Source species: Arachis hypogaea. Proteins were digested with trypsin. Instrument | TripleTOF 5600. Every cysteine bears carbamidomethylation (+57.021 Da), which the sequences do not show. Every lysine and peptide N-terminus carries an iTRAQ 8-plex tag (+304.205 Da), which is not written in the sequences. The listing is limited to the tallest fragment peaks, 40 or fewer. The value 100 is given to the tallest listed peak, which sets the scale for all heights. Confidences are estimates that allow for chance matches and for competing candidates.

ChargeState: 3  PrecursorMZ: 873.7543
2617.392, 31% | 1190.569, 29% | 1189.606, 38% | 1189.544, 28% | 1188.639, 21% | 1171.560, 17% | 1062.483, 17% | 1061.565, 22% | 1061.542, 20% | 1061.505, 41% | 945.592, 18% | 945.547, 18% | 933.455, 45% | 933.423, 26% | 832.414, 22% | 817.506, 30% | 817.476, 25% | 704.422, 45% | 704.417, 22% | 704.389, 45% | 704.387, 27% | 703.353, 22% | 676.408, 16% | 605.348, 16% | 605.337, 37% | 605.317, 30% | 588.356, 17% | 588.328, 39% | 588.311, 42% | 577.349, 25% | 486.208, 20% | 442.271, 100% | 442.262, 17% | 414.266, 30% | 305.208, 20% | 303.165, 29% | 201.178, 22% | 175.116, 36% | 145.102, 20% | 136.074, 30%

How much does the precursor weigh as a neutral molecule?
M = (m/z − 1.00728) × 3 = 2618.241 Da.

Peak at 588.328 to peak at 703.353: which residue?
With a residue mass of 115.027, aspartate (D) matches the gap of 115.025.

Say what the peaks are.
m/z 175.116: y1 +R
m/z 588.328: y4 +WNL
m/z 703.353: y5 +D
m/z 933.455: y7 +TE
m/z 1061.505: y9 +GA
m/z 1189.544: y11 +GA
m/z 442.271: b1 +H
m/z 605.337: b2 +Y
m/z 704.417: b3 +V
m/z 817.476: b4 +I
m/z 945.547: b5 +Q
m/z 1188.639: b8 +AGD
m/z 1171.560: y11-H2O
m/z 577.349: a2
m/z 676.408: a3
m/z 136.074: immonium Y

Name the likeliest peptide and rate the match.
{"HYVIQAGDNQGAGATEDWNLR": "99%"}

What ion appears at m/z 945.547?
That peak, m/z 945.547, is b5: the first 5 residues (HYVIQ), charge 1+.

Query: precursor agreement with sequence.
The m/z should be 873.7666 in theory, so the error is -14.1 ppm.

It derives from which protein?
Peptidyl-prolyl cis-trans isomerase (Ahy_A09g041391, A0A445BCM2), residues 126 to 146.